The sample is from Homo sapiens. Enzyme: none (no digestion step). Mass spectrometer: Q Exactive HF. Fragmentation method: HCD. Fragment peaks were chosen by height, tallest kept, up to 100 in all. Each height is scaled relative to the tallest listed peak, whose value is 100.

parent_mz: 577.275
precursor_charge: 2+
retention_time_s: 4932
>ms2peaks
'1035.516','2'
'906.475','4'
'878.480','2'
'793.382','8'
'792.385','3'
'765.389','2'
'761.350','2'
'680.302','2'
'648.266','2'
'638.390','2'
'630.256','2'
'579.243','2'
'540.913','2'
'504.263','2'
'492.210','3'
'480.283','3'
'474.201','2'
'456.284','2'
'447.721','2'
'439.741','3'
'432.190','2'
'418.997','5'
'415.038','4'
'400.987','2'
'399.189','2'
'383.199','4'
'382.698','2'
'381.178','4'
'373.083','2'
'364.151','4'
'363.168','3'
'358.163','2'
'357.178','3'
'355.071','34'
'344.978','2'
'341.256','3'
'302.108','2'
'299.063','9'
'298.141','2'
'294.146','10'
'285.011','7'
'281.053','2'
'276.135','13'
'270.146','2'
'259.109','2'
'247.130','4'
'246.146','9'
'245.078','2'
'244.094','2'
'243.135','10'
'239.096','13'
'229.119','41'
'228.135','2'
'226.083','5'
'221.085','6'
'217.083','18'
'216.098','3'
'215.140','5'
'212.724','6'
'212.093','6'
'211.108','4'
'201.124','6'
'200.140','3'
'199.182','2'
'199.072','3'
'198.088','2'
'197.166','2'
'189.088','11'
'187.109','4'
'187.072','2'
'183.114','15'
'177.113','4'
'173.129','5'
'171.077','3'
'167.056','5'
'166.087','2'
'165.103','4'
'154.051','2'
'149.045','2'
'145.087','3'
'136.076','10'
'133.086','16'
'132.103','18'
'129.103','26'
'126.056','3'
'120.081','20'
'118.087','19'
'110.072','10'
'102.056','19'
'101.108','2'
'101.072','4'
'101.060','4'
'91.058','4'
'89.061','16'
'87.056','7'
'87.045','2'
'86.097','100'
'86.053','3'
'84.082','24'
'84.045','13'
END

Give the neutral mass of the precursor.
That works out to 1152.535 Da: (m/z − 1.00728) × 2.

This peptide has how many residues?
10 residues long.

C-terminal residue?
L/I (leucine or isoleucine).

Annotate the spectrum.
| m/z | ion |
|---|---|
| 132.103 | y1 +L |
| 246.146 | y2 +N |
| 217.083 | b2 +SE |
| 364.151 | b3 +F |
| 492.210 | b4 +Q |
| 579.243 | b5 +S |
| 228.135 | y2-H2O |
| 229.119 | y2-NH3 |
| 357.178 | y3-H2O |
| 358.163 | y3-NH3 |
| 199.072 | b2-H2O |
| 474.201 | b4-H2O |
| 648.266 | b6-H2O |
| 761.350 | b7-H2O |
| 189.088 | a2 |
| 363.168 | internal-FQS |
| 84.045 | immonium E-H2O |
| 86.097 | immonium L/I |
| 87.056 | immonium N |
| 101.072 | immonium Q |
| 102.056 | immonium E |
| 120.081 | immonium F |

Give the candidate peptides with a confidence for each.
  SEFQSSIENL (99%)

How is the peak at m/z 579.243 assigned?
Peak m/z 579.243 -> b5: the first 5 residues (SEFQS), charge 1+.

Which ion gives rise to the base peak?
The peak at m/z 86.097 comes from immonium L/I, that is, the immonium ion of leucine or isoleucine.

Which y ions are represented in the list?
y1 and y2.